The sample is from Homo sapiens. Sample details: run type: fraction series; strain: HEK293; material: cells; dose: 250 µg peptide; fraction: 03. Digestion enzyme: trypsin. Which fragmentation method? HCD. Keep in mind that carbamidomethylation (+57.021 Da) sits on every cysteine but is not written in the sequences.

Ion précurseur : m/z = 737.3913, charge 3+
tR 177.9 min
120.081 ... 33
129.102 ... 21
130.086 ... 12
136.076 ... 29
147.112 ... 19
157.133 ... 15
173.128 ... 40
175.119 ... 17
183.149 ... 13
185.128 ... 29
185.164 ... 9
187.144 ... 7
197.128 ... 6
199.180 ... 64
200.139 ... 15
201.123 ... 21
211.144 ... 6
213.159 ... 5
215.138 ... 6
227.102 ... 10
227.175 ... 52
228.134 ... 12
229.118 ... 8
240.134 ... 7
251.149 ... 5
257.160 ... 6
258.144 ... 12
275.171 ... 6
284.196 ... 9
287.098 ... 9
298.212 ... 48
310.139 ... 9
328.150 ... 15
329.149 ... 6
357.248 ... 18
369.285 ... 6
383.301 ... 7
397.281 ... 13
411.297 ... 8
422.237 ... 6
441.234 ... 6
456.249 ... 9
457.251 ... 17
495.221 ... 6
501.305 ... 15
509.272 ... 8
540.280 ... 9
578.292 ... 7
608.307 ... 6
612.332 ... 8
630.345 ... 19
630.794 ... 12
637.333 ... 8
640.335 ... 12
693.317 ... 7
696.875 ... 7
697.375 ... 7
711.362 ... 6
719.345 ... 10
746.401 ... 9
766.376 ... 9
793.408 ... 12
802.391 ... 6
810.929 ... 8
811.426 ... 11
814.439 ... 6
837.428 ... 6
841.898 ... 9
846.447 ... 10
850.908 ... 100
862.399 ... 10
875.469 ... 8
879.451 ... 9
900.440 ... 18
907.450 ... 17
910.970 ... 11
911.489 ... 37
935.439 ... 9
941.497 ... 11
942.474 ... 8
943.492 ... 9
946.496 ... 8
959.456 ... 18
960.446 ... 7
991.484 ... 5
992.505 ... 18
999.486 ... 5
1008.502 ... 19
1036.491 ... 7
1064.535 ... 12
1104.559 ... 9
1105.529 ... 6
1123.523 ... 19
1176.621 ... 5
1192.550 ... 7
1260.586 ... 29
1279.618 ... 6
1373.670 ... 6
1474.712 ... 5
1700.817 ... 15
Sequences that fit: {"ILALVPETIHDELQ[+0.9840]QSFQK": "fairly confident, 95%"}
PTMs: deamidation on Q14
Molecular formula: C100H160N24O32
Calculated mass: 2209.1630 Da
Precursor error: -5.0 ppm
From protein: DNA primase small subunit (PRIM1, P49642)
Position in protein: 243-261
Organism: Homo sapiens
Order not fixed by the main ion series: none
Marked peaks:
120.081 → immonium F
129.102 → y1-H2O
130.086 → y1-NH3
147.112 → y1
157.133 → internal LA-CO
185.128 → internal LA
185.164 → internal LV-CO
187.144 → internal TI-CO
197.128 → internal VP
199.180 → a2
213.159 → internal LV
215.138 → internal TI
227.102 → internal PE
227.175 → b2
251.149 → internal IH
257.160 → y2-H2O
258.144 → y2-NH3
275.171 → y2
284.196 → internal ALV
298.212 → b3
310.139 → internal PET-H2O
328.150 → internal PET
383.301 → a4
397.281 → internal LALV
411.297 → b4
422.237 → y3
441.234 → internal PETI
495.221 → internal IHDE
509.272 → y4
578.292 → internal PETIH
630.794 → y10++
637.333 → y5
693.317 → internal PETIHD
766.376 → y6
802.391 → y13++
841.898 → y14-H2O++
850.908 → y14++
879.451 → y7
900.440 → y15++
991.484 → y8-NH3
992.505 → y17++
1008.502 → y8
1123.523 → y9
1260.586 → y10
1373.670 → y11
1474.712 → y12
1700.817 → y14